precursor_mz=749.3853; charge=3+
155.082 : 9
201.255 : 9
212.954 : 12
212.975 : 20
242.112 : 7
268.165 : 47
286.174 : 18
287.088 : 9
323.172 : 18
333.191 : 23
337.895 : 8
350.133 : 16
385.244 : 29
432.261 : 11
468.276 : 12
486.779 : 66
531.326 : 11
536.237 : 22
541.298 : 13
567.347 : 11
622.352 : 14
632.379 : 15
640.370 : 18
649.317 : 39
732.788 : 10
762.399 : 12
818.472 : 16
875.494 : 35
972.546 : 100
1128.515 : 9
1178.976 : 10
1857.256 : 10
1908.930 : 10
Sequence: ATLVC(triox)LISDFYPGSVTVVWK
Match probability: 90%
Intensity explained: 73% | Order not fixed by the main ion series: A1-L3, S8-Y11, S14-V15, W19-K20
Labelled peaks: 333.191 [y2]; 432.261 [y3]; 531.326 [y4]; 632.379 [y5]; 818.472 [y7]; 875.494 [y8]; 972.546 [y9]; 486.779 [y9(2+)]; 286.174 [b3]; 385.244 [b4]; 536.237 [b5]; 649.317 [b6]; 762.399 [b7]; 155.082 [b2-H2O]; 268.165 [b3-H2O]; 242.112 [int(PGS)]; 350.133 [int(SDF)]; 541.298 [int(PGSVTV)]

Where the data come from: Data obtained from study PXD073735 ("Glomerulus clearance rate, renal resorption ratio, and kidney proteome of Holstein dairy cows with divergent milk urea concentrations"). Organism(s): Bos taurus. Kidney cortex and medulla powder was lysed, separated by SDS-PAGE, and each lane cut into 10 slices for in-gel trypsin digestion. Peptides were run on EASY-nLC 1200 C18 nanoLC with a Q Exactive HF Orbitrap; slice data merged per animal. Recorded for this sample: strain: German Holstein; material: kidney cortex and medulla; medium: total mixed ration, 15% crude protein. enzyme=trypsin. Instrument for these spectra: Q Exactive HF.